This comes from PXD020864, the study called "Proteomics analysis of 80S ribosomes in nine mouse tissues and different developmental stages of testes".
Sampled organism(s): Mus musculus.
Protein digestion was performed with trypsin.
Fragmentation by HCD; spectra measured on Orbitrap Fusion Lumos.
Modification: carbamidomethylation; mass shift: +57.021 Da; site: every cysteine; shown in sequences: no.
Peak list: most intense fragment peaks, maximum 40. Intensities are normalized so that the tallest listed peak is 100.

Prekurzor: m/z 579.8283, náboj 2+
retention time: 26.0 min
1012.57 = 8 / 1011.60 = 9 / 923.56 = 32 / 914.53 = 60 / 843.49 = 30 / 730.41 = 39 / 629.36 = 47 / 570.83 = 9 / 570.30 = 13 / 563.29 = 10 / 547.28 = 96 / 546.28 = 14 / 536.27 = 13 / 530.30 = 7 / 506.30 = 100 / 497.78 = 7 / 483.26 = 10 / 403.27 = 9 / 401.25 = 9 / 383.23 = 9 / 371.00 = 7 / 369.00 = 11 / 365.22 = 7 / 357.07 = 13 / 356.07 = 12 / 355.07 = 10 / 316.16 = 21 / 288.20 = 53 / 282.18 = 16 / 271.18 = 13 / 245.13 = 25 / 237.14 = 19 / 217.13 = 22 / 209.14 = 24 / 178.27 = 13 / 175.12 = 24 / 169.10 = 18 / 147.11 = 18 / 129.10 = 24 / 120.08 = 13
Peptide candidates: {"FPALTPEQKK": "99%"}
Calculated mass: 1157.6445 Da
Precursor mass error: -2.1 ppm
Share of listed intensity explained: 54%
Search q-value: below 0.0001
From protein: Fructose-bisphosphate aldolase B (Aldob, Q91Y97)
Position in protein: 5-14
What each peak is:
120.08: immonium F
129.10: y1-H2O
147.11: y1
169.10: int PA
217.13: a2
245.13: b2
282.18: int PAL
316.16: b3
383.23: int PALT
403.27: y3
483.26: int PEQK
497.78: y9-NH3++
506.30: y9++
530.30: b5
570.83: precursor-H2O++
629.36: y5
730.41: y6
843.49: y7
914.53: y8